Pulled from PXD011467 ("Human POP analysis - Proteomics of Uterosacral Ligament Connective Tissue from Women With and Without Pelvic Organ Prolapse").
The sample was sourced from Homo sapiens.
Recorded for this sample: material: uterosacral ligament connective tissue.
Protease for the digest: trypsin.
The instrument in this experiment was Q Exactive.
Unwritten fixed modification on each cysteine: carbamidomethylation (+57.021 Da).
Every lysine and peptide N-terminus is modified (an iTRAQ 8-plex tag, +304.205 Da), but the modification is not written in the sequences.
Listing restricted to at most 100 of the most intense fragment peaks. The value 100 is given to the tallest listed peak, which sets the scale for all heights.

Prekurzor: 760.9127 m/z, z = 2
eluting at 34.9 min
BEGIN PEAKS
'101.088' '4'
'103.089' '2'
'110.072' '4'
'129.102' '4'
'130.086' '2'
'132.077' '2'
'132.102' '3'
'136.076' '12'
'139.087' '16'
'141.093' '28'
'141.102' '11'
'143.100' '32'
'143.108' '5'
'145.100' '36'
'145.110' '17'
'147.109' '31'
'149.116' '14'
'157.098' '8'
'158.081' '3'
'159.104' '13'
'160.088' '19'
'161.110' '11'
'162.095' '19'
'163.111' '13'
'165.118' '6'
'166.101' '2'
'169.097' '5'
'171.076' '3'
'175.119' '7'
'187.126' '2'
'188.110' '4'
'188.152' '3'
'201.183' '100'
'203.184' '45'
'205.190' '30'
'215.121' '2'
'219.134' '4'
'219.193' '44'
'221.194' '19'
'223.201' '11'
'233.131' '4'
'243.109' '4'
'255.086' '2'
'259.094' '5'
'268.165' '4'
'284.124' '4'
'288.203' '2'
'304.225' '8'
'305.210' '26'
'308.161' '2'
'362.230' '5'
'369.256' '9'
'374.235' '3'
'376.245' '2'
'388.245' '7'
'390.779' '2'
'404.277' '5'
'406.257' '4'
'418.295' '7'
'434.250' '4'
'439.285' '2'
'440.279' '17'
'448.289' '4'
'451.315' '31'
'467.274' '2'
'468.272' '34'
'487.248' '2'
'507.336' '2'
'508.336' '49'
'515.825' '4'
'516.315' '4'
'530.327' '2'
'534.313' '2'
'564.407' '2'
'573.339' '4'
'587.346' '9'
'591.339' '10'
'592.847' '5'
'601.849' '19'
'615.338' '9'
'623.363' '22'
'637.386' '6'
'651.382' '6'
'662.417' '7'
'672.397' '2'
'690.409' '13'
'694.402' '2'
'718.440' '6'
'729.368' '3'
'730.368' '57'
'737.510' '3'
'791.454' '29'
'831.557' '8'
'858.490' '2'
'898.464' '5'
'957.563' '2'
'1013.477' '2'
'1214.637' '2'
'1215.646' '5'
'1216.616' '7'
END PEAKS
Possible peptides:
  YFDPAN[Deamidated]GK (confidence 99%)
Modified residues: deamidation on N6; Calculated monoisotopic mass: 1519.8132 Da; Error: -1.6 ppm; Share of listed intensity explained: 28%; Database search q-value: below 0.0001; From protein: Elongation factor 2 (EEF2, P13639); Position in protein: 265-272; Species: Homo sapiens; Neutral mass: 1519.811 Da; Residues whose order the peaks leave open: none
Matched peaks: 136.076: Y immonium | 284.124: int(DPA) | 305.210: intact tag | 440.279: a1 | 451.315: y1 | 468.272: b1 | 508.336: y2 | 587.346: a2 | 615.338: b2 | 623.363: y3 | 694.402: y4 | 730.368: b3 | 791.454: y5 | 898.464: b5 | 1013.477: b6